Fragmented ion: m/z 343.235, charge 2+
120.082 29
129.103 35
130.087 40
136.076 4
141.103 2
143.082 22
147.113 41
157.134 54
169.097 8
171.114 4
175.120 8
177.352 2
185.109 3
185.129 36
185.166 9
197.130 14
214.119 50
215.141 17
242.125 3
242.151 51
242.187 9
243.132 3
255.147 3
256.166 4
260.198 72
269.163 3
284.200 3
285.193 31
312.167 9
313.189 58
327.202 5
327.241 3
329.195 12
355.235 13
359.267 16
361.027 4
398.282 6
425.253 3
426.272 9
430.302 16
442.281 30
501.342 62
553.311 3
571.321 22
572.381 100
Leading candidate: IAAAVIK
Assignment confidence: firm
PTMs: none
Elemental formula: C32H60N8O8
Monoisotopic mass: 684.4534 Da
Backbone bonds with an ion: 6 of 6
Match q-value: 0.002
Neutral mass: 684.455 Da
Stretches of unproven order: none
Interpreted peaks: y1 at 147.113, y2 at 260.198, y3 at 359.267, y4 at 430.302, y5 at 501.342, y6 at 572.381, b2 at 185.129, b3 at 256.166, b4 at 327.202, b5 at 426.272, y1-H2O at 129.103, y1-NH3 at 130.087, y2-H2O at 242.187, a2 at 157.134, AA internal at 143.082, AV internal at 171.114, AAA internal at 214.119, AAV internal at 242.151, AVI internal at 284.200, AAAV internal at 313.189, AAVI internal at 355.235

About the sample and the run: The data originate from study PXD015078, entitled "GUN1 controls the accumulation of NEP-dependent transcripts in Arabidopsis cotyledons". The sample was prepared from Arabidopsis thaliana. The sample: strain: Col-0; genotype: wild type; material: seedlings (cotyledons); treatment: lincomycin; time: 6 days after sowing; extract: soluble protein fraction. Protein cleavage by trypsin. The experiment used Q Exactive as its mass spectrometer.